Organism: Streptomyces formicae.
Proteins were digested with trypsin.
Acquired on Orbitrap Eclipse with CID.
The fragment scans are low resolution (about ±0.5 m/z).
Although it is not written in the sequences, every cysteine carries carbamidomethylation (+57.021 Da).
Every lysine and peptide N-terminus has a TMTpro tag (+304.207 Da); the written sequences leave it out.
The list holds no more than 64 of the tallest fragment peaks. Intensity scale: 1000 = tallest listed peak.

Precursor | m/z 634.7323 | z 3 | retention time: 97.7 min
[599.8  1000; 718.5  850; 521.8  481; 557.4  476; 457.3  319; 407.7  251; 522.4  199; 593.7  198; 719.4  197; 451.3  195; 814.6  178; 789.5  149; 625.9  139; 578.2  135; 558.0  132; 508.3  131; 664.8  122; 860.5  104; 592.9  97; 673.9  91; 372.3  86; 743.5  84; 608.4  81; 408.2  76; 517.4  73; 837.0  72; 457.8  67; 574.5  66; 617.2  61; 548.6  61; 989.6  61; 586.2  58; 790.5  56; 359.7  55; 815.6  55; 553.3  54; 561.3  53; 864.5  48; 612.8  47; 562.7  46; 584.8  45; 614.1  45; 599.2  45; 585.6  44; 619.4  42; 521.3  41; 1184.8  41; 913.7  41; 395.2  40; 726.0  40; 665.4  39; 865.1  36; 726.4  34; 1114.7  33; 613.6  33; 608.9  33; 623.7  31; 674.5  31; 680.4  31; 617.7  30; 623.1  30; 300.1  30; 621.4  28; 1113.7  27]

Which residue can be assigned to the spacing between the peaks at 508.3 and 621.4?
The spacing of 113.1 matches leucine or isoleucine (L/I), whose residue mass is 113.1.

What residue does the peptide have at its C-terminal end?
Arginine, symbol R.

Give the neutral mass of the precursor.
In daltons, 1901.175, from (m/z − 1.00728) × 3.

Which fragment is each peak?
y4 = 508.3, y5 = 621.4, y6 = 718.5, y6++ = 359.7, y7 = 789.5, y7++ = 395.2, y8 = 860.5, y9 = 989.6, b2 = 517.4, b4++ = 372.3, b5 = 814.6, b6 = 913.7, b7++ = 521.8, b8 = 1113.7, b8++ = 557.4, b9 = 1184.8, b9++ = 592.9, b14++ = 864.5, y6 M+1 = 719.4, y7 M+1 = 790.5, b5 M+1 = 815.6

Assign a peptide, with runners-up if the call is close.
LVLLAVEAAPLPVHR
Probability correct: 99%

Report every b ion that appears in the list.
b2, b4, b5, b6, b7, b8, b9 and b14.